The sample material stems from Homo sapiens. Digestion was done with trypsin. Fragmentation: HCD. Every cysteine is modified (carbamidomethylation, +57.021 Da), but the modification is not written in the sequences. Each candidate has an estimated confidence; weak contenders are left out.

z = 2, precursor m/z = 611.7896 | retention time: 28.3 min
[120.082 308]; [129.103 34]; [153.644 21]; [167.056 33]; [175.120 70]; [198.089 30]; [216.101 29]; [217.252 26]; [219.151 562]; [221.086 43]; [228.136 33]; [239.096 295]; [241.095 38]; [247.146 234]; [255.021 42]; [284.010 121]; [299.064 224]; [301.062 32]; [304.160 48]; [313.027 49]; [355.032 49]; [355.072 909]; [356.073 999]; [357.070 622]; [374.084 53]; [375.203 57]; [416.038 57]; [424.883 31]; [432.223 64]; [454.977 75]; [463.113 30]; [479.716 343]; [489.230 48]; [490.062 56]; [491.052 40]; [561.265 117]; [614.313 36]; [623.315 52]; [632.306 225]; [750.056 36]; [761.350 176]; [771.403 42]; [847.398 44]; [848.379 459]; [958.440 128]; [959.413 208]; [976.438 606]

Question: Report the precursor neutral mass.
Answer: A neutral mass of 1221.565 Da follows from (m/z − 1.00728) × 2.

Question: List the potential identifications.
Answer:
1) FVQSEAQ[Deamidated]QER [0.95]

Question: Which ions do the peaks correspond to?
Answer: 120.082 is immonium F | 175.120 is y1 | 198.089 is int. QS-H2O | 216.101 is int. QS | 219.151 is a2 | 228.136 is int. VQ | 247.146 is b2 | 304.160 is y2 | 375.203 is b3 | 432.223 is y3 | 479.716 is y8-H2O²⁺ | 561.265 is y4 | 632.306 is y5 | 761.350 is y6 | 848.379 is y7 | 959.413 is y8-NH3 | 976.438 is y8